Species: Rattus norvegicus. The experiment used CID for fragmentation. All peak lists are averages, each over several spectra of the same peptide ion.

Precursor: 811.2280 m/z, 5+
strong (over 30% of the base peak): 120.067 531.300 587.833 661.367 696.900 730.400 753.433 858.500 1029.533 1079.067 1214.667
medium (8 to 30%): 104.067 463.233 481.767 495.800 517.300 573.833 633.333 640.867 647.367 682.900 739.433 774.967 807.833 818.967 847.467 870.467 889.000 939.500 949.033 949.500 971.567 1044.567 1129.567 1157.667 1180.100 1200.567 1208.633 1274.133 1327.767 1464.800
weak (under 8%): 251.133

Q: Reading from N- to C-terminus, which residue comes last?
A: It is arginine (R).

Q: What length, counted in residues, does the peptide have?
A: The peptide has 38 residues.

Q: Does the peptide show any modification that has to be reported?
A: Yes, this peptide carries carbamidomethylation on C20.

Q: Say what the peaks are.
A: y5 (463.23); y7 (633.33); y8 (730.40); y9 (858.50); y10 (971.57); y11 (1157.67); y12 (1214.67); y13 (1327.77); y14 (1464.80); y16^2+ (870.47); y18^2+ (949.50); y19^2+ (1029.53); y20^2+ (1079.07); y21^2+ (1129.57); y22^2+ (1180.10); y23^2+ (1208.63); y24^2+ (1274.13); b10^2+ (531.30); b11^2+ (587.83); b12^2+ (661.37); b13^2+ (696.90); b14^2+ (753.43); b15^2+ (818.97); b16^2+ (847.47); b10-17 (1044.57); b17-18^2+ (889.00); b18-18^2+ (939.50); prec-17^5+ (807.83)

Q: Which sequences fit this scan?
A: RYRGAVSSLALFALMGTTVC[+57.0215]SAFQHLGWIKPGLGSGSR (very strong, 99%)